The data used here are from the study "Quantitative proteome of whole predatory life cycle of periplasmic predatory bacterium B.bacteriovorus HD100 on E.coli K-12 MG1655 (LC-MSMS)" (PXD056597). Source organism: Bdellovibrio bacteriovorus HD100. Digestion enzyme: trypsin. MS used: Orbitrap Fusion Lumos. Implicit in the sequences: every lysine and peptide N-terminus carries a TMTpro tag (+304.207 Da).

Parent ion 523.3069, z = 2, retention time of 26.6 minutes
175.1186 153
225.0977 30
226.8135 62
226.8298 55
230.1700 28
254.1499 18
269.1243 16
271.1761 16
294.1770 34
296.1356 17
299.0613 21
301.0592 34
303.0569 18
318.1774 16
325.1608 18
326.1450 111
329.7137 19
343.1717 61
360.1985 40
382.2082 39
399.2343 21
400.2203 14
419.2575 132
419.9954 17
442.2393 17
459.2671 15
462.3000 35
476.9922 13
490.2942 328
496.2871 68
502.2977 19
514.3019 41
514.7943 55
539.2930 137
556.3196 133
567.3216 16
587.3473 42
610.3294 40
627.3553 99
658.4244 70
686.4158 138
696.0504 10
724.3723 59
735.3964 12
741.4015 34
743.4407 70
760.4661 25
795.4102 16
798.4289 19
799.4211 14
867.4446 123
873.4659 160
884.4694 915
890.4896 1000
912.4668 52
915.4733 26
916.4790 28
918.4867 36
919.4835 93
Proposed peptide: NAPVGQR
Assignment confidence: secure, 99%
Theoretical neutral mass: 1044.6001 Da | Precursor mass error: -0.8 ppm | Explained intensity: 34% | Protein match: Branched-chain amino acid transport system substrate-binding protein (livJ, Q6MGQ1) | Organism: Bdellovibrio bacteriovorus | Neutral mass: 1044.599 Da
Marked peaks:
175.1186	y1
254.1499	PVG internal
343.1717	y3-NH3
360.1985	y3
382.2082	PVGQ internal
419.2575	b1
442.2393	y4-NH3
459.2671	y4
462.3000	a2
490.2942	b2
514.3019	precursor-H2O++
514.7943	precursor-NH3++
539.2930	y5-NH3
556.3196	y5
587.3473	b3
610.3294	y6-NH3
627.3553	y6
658.4244	a4
686.4158	b4
743.4407	b5